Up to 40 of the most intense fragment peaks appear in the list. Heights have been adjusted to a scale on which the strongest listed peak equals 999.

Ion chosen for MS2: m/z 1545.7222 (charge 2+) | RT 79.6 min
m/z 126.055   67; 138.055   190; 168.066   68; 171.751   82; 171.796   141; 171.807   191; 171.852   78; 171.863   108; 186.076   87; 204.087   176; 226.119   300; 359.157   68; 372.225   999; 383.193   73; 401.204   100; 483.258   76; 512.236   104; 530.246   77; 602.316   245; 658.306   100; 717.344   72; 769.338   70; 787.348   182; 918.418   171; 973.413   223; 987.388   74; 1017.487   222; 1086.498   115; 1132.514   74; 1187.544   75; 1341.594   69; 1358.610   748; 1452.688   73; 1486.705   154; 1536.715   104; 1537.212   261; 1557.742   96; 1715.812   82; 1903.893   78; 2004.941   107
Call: ADITEQEGEITSTSAAKPEDVSNDTEPQK
Probability correct: 0.99
Formula: C126H204N34O56
Mass error: +4.5 ppm
Backbone bonds with an ion: 18 of 28
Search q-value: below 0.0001
Protein: RCC1-like domain-containing protein (A0A8R2ARB8)
Residues: 461-489
Organism: Bombyx mori
Neutral mass: 3089.430 Da
Residues whose order the peaks leave open: A1-D2, I3-T4, G8-E9, S12-T13, S14-A15, P18-E19, S22-N23, T25-E26, P27-K29
Fragment matches:
372.23 → y3
602.32 → y5
717.34 → y6
918.42 → y8
1017.49 → y9
1132.51 → y10
1358.61 → y12
1486.71 → y13
1557.74 → y14
1715.81 → y16
1903.89 → y18
2004.94 → y19
1452.69 → y27(2+)
401.20 → b4
530.25 → b5
658.31 → b6
787.35 → b7
973.41 → b9
1086.50 → b10
1187.54 → b11
483.26 → y4-18
1341.59 → y12-17
383.19 → b4-18
512.24 → b5-18
769.34 → b7-18
1536.72 → p-18(2+)
1537.21 → p-17(2+)
226.12 → int. PQ
359.16 → int. TEQ

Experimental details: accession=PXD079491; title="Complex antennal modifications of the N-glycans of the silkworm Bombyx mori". The sample material stems from Bombyx mori. enzyme=trypsin. The spectra come from Q Exactive HF, and fragmentation was by HCD.